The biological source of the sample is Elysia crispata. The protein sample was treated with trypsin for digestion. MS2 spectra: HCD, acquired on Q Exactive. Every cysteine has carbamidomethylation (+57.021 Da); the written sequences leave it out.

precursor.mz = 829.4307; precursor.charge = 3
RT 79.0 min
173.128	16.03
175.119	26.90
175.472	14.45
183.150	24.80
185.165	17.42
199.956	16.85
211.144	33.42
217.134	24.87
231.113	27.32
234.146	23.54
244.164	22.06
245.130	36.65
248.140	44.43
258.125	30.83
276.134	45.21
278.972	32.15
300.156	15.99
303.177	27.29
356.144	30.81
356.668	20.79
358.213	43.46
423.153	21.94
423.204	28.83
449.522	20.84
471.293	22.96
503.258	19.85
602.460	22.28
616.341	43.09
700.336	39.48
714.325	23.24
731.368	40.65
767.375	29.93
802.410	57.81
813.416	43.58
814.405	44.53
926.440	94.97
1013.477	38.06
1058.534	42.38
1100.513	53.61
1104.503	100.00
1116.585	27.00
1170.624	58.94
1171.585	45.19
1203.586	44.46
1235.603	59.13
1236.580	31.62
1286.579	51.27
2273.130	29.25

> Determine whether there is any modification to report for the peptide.
Nope.

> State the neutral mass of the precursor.
2485.270 Da; that is (m/z − 1.00728) times 3.

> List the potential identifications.
VKNDENIPFLLVGNMADLAEQR
Match probability: 0.99
Also possible: -

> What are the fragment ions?
y1 at 175.119; y2 at 303.177; y4 at 503.258; y5 at 616.341; y6 at 731.368; y7 at 802.410; y10 at 1104.503; y11 at 1203.586; b6 at 700.336; b7 at 813.416; b10 at 1170.624; y5-NH3^2 at 300.156; b2-NH3 at 211.144; IPF internal at 358.213

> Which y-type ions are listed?
y1, y2, y4, y5, y6, y7, y10 and y11.

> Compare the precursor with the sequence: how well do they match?
The mass error is +2.7 ppm, as the calculated m/z is 829.4284.

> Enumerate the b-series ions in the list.
b6, b7 and b10.